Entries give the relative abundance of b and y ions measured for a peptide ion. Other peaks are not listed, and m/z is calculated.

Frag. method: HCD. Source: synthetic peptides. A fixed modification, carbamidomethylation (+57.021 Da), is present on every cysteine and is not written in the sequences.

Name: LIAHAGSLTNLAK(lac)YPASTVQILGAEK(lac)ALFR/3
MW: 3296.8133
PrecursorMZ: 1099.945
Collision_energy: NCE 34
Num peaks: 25
175.119 31 y(1)
227.175 4 b(2)
322.187 20 y(2)
435.271 14 y(3)
506.309 28 y(4)
546.314 7 b(11)++
650.362 5 b(7)
706.425 19 y(5)
763.446 6 b(8)
835.467 15 y(6)
864.494 4 b(9)
906.504 17 y(7)
963.526 100 y(8)
978.537 44 b(10)
1076.610 68 y(9)
1091.621 25 b(11)
1162.658 44 b(12)
1189.694 33 y(10)
1317.753 47 y(11)
1362.774 33 b(13)
1416.821 11 y(12)
1517.869 8 y(13)
1525.837 38 b(14)
1604.901 10 y(14)
1772.990 35 y(16)

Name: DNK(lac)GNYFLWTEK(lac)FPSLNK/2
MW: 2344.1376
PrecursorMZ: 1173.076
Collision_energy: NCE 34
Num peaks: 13
147.113 19 y(1)
230.077 11 b(2)
261.156 41 y(2)
374.240 12 y(3)
430.193 30 b(3)
558.325 100 y(5)
705.393 45 y(6)
764.321 16 b(6)
905.509 20 y(7)
1034.552 11 y(8)
1135.599 18 y(9)
1321.679 15 y(10)
1434.763 16 y(11)

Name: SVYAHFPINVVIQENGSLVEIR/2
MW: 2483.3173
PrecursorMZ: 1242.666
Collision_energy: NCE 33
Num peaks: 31
175.119 8 y(1)
187.108 3 b(2)
288.203 12 y(2)
350.171 12 b(3)
417.246 4 y(3)
421.208 10 b(4)
516.314 2 y(4)
558.267 47 b(5)
705.336 42 b(6)
716.430 2 y(6)
773.452 3 y(7)
799.422 4 b(14)++
802.388 2 b(7)
887.495 9 y(8)
915.472 2 b(8)
1016.537 5 y(9)
1029.515 3 b(9)
1032.565 2 y(18)++
1068.084 3 y(19)++
1128.584 5 b(10)
1144.596 13 y(10)
1149.616 2 y(20)++
1227.652 4 b(11)
1257.680 17 y(11)
1340.736 3 b(12)
1356.748 16 y(12)
1455.817 9 y(13)
1569.859 10 y(14)
1682.944 3 y(15)
1779.996 100 y(16)
1927.065 17 y(17)

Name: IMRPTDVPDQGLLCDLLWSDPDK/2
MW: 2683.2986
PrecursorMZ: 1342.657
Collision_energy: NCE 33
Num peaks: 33
147.113 13 y(1)
245.132 2 b(2)
262.140 16 y(2)
359.193 100 y(3)
401.233 13 b(3)
474.219 11 y(4)
561.251 22 y(5)
599.333 2 b(5)
605.798 4 b(11)++
662.340 4 b(12)++
714.360 51 b(6)
718.882 1 b(13)++
747.331 24 y(6)
813.429 17 b(7)
856.411 4 b(15)++
860.415 9 y(7)
912.953 2 b(16)++
973.499 7 y(8)
1025.508 28 b(9)
1088.526 3 y(9)
1153.567 5 b(10)
1210.589 6 b(11)
1248.557 3 y(10)
1323.673 7 b(12)
1361.641 1 y(11)
1436.757 4 b(13)
1531.746 1 y(13)
1659.805 2 y(14)
1711.814 8 b(15)
1824.898 3 b(16)
1871.884 2 y(16)
1937.982 3 b(17)
1970.953 1 y(17)

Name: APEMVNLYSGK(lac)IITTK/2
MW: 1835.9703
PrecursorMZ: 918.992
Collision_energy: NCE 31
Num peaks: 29
147.113 30 y(1)
169.097 52 b(2)
248.160 19 y(2)
298.140 100 b(3)
349.208 62 y(3)
429.180 44 b(4)
462.292 32 y(4)
528.249 27 b(5)
541.808 2 y(9)++
575.376 20 y(5)
598.350 1 y(10)++
631.808 2 b(11)++
642.292 47 b(6)
655.372 3 y(11)++
755.376 18 b(7)
775.492 5 y(6)
832.514 27 y(7)
834.948 2 y(14)++
883.474 5 y(15)++
1005.471 4 b(9)
1082.609 76 y(9)
1195.693 36 y(10)
1262.609 5 b(11)
1309.736 53 y(11)
1375.693 7 b(12)
1408.805 33 y(12)
1488.777 1 b(13)
1539.845 15 y(13)
1668.888 8 y(14)

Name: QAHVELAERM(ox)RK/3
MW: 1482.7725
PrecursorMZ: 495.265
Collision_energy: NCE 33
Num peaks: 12
147.113 100 y(1)
200.103 30 b(2)
283.140 25 b(5)++
337.162 14 b(3)
375.201 5 b(7)++
436.230 6 b(4)
450.249 31 y(3)
565.273 67 b(5)
678.357 97 b(6)
678.364 97 y(11)++
749.394 6 b(7)
1048.557 23 y(8)

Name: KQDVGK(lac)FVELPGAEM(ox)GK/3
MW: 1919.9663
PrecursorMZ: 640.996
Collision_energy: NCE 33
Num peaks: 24
147.113 12 y(1)
204.134 3 y(2)
257.161 2 b(2)
351.170 9 y(3)
353.165 44 y(7)++
364.701 8 b(6)++
372.188 4 b(3)
438.235 5 b(7)++
471.256 6 b(4)
480.212 4 y(4)
528.278 1 b(5)
551.249 4 y(5)
552.290 2 b(9)++
608.271 18 y(6)
705.324 100 y(7)
728.394 26 b(6)
775.400 1 y(14)++
818.408 9 y(8)
875.462 36 b(7)
947.450 7 y(9)
974.531 11 b(8)
1046.519 1 y(10)
1103.573 30 b(9)
1216.657 5 b(10)

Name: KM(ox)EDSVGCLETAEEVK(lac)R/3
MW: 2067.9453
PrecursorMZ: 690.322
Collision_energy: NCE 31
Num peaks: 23
175.119 81 y(1)
276.138 4 b(2)
353.657 3 b(6)++
366.698 1 y(5)++
375.235 28 y(2)
382.168 2 b(7)++
402.217 2 y(6)++
452.740 3 y(7)++
474.303 46 y(3)
517.262 4 y(8)++
520.207 4 b(4)
603.346 52 y(4)
607.239 13 b(5)
633.771 5 b(11)++
682.330 2 y(11)++
732.389 98 y(5)
763.329 27 b(7)
803.426 51 y(6)
904.473 100 y(7)
947.924 1 b(16)++
1033.516 27 y(8)
1036.444 2 b(9)
1146.600 13 y(9)

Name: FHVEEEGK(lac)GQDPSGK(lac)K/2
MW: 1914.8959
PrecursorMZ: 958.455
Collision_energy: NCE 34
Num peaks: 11
147.113 24 y(1)
285.135 100 b(2)
347.229 4 y(2)
384.203 49 b(3)
513.246 20 b(4)
573.293 4 y(10)++
642.288 15 b(5)
771.331 14 b(6)
828.352 6 b(7)
1028.468 12 b(8)
1085.490 6 b(9)

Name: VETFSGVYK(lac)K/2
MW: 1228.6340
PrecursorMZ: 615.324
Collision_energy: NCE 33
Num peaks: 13
147.113 14 y(1)
229.118 100 b(2)
330.166 19 b(3)
347.229 50 y(2)
377.211 1 y(6)++
450.745 1 y(7)++
510.292 60 y(3)
609.361 11 y(4)
666.382 44 y(5)
753.414 98 y(6)
900.483 44 y(7)
1001.530 89 y(8)
1130.573 19 y(9)